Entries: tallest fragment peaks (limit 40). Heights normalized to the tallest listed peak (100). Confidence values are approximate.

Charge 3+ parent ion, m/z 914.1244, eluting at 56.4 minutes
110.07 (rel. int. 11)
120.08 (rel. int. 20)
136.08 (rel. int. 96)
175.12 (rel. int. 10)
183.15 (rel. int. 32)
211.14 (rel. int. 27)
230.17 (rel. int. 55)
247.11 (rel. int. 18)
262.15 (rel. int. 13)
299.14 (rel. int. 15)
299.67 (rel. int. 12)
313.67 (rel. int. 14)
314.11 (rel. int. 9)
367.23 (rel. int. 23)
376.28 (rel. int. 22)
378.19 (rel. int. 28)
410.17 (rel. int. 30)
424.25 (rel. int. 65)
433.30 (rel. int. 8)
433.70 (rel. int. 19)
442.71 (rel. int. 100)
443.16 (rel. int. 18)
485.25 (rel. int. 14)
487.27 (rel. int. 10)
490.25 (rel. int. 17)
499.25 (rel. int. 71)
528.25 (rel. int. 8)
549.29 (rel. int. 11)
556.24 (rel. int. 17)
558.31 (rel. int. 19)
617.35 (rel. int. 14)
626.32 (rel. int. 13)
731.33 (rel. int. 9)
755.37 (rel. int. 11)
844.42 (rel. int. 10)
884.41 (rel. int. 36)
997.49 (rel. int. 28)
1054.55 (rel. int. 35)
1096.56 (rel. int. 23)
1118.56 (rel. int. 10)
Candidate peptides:
  (tmt)-HGW(ox)EELVYYTVPLIQEM(ox)ESR, probability 80%
  (tmt)-HGW(ox)EELVYYTVP(ox)LIQEMESR, probability 5%
Organism: Mus musculus
Peak annotations, taking the likeliest candidate: {"y1": 175.12, "y2": 262.15, "y9": 1118.56, "b1": 367.23, "b2": 424.25, "b3": 626.32, "b3++": 313.67, "b4": 755.37, "b4++": 378.19, "b5": 884.41, "b5++": 442.71, "b6": 997.49, "b6++": 499.25, "b7": 1096.56, "y6-CH4SO": 731.33, "y7-CH4SO": 844.42, "y9-CH4SO": 1054.55, "b5-H2O++": 433.70, "b6-H2O++": 490.25, "PL-CO internal": 183.15, "PL internal": 211.14, "imm. H": 110.07, "imm. Y": 136.08, "cleaved tag": 230.17}

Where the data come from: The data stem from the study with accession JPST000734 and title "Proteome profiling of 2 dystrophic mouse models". The sample comes from Mus musculus. Recorded for this sample: strain: C57BL/6 background; material: tibialis anterior muscle; health: mixed: healthy and Duchenne muscular dystrophy models; time: 80 weeks of age; multiplexed genotypes: wild type, mdx, mdx52 (3 mice each); fraction: IEF fraction 46. The sample was digested using trypsin. The instrument in this experiment was Q Exactive; ions were fragmented by HCD.